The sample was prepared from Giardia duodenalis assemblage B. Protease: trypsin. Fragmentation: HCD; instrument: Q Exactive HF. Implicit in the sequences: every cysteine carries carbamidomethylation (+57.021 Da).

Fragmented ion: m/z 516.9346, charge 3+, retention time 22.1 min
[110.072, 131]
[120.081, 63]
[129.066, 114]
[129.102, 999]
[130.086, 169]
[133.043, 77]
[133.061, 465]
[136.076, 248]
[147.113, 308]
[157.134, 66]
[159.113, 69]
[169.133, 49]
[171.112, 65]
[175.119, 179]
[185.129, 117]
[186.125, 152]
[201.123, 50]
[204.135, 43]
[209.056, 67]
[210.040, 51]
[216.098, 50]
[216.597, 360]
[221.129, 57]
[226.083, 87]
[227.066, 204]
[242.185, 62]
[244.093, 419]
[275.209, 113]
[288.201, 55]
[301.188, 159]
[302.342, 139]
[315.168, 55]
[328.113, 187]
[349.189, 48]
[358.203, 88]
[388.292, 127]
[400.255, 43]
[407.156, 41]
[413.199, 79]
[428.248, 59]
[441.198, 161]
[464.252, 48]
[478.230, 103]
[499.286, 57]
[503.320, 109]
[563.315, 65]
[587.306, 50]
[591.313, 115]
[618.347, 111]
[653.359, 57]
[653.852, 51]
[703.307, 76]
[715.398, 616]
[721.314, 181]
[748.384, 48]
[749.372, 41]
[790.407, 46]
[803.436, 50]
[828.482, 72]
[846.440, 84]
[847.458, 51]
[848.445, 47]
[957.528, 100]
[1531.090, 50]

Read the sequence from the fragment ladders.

The precursor at m/z 516.9346, charge 3+, has a neutral mass of 1547.782 Da.

y-ion ladder, read starting at the C-terminus, from H2O plus a proton (19.018):
y1 147.113: +128.095 = K
y2 275.209: +128.096 = K
y3 388.292: +113.083 = L/I
y4 503.320: +115.028 = D
y5 618.347: +115.027 = D
y6 715.398: +97.051 = P
y7 828.482: +113.084 = L/I
y8 957.528: +129.046 = E
The whole peptide (MH+) lies 591.26 above the last y ion, matching an unresolved gap

From the N-terminus, the b series, with one proton (1.007) as its origin:
b2 244.093: +243.086 = possibly D + Q, or E + N, or G + W
b3 407.156: +163.063 = Y
b? 721.314: +314.158 = possibly K + W

Joining the ladders at b 407.156 and y 957.528: 185.11 = possibly G + K

Partial sequence: {243.086}Y{185.11}ELPDDLKK. Each L may be isoleucine.

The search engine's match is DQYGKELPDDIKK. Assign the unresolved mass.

243.086 Da is DQ, whose residues add up to 243.086.
185.11 Da is GK, whose residues add up to 185.116.
Total: 1547.783 Da calculated, 1547.782 Da from the precursor.

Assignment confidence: 0.99
What each peak is:
m/z 129.102: y1-H2O
m/z 715.398: y6
m/z 244.093: b2
m/z 147.113: y1
m/z 136.076: immonium Y
m/z 227.066: b2-NH3
m/z 328.113: int(PDD)
m/z 721.314: b6
m/z 130.086: y1-NH3
m/z 441.198: int(LPDD)
m/z 388.292: y3
m/z 275.209: y2
m/z 618.347: y5
m/z 503.320: y4
m/z 478.230: int(YGKE)
m/z 957.528: y8
m/z 358.203: y6^2
m/z 226.083: b2-H2O
m/z 703.307: b6-H2O
m/z 828.482: y7
m/z 563.315: y10-NH3^2
m/z 428.248: int(GKEL)
m/z 653.359: y11^2
m/z 315.168: int(GKE)
m/z 216.098: a2
m/z 349.189: int(YGK)
m/z 407.156: b3